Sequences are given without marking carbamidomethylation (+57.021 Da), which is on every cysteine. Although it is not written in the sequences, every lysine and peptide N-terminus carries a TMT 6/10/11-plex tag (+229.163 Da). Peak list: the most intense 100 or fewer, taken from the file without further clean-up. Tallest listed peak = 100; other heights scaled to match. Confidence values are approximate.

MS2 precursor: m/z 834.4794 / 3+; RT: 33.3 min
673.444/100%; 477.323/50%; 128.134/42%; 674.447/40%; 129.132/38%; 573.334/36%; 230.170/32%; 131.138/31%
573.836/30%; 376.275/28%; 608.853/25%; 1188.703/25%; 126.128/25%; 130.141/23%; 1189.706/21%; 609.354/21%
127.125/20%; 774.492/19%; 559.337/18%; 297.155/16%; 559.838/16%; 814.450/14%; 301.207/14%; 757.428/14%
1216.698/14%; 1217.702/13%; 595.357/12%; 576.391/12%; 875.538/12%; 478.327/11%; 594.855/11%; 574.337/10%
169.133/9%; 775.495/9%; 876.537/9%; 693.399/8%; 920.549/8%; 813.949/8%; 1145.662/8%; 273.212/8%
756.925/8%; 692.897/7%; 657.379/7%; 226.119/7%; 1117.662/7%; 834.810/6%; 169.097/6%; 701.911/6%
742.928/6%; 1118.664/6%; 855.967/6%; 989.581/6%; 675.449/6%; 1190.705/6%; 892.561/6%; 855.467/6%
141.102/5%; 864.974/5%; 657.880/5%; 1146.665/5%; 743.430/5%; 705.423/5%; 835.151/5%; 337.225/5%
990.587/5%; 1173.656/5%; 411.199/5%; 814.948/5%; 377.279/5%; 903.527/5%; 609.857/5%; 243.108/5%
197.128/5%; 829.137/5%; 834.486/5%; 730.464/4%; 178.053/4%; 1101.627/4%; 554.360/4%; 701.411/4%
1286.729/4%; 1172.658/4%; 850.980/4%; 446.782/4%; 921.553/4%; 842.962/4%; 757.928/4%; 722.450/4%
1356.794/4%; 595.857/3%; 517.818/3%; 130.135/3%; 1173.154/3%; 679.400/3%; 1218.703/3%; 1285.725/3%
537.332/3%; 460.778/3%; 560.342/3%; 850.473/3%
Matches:
* APRPAPTPQAPAQNTTPVTK	0.99
PTMs: only the fixed ones; Chemical formula: C105[13C]8H187N29[15N]2O32; Error: -0.2 ppm; Share of listed intensity explained: 86%; Bonds covered: 15 of 19; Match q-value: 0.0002
Interpreted peaks:
126.128: tag reporter
127.125: tag reporter
128.134: tag reporter
129.132: tag reporter
130.135: tag reporter
130.141: tag reporter
131.138: tag reporter
141.102: int. PA-CO
169.097: int. PA
169.133: int. PV-CO
197.128: int. PV
226.119: int. PQ
230.170: tag ion
243.108: int. QN
273.212: a1
297.155: int. PQA
301.207: b1
337.225: y4²⁺
376.275: y1
377.279: y1 13C
411.199: int. PAQN
460.778: b7²⁺
477.323: y2
478.327: y2 13C
537.332: b3-NH3
554.360: b3
573.334: b9²⁺
573.836: b9²⁺ 13C
574.337: b9²⁺ 13C2
576.391: y3
608.853: b10²⁺
609.354: b10²⁺ 13C
609.857: b10²⁺ 13C2
657.379: b11²⁺
657.880: b11²⁺ 13C
673.444: y4
674.447: y4 13C
675.449: y4 13C2
692.897: b12²⁺
693.399: b12²⁺ 13C
705.423: b5-NH3
722.450: b5
756.925: b13²⁺
757.428: b13²⁺ 13C
757.928: b13²⁺ 13C2
774.492: y5
775.495: y5 13C
813.949: b14²⁺
814.450: b14²⁺ 13C
814.948: b14²⁺ 13C2
855.467: b15-H2O²⁺
855.967: b15-H2O²⁺ 13C
875.538: y6
876.537: y6 13C
892.561: a7
903.527: b7-NH3
920.549: b7
921.553: b7 13C
989.581: y7
990.587: y7 13C
1117.662: a9
1118.664: a9 13C
1145.662: b9
1146.665: b9 13C
1188.703: a10
1189.706: a10 13C
1190.705: a10 13C2
1216.698: b10
1217.702: b10 13C
1218.703: b10 13C2
1285.725: y10
1286.729: y10 13C

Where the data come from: Enzyme used for proteolysis: trypsin.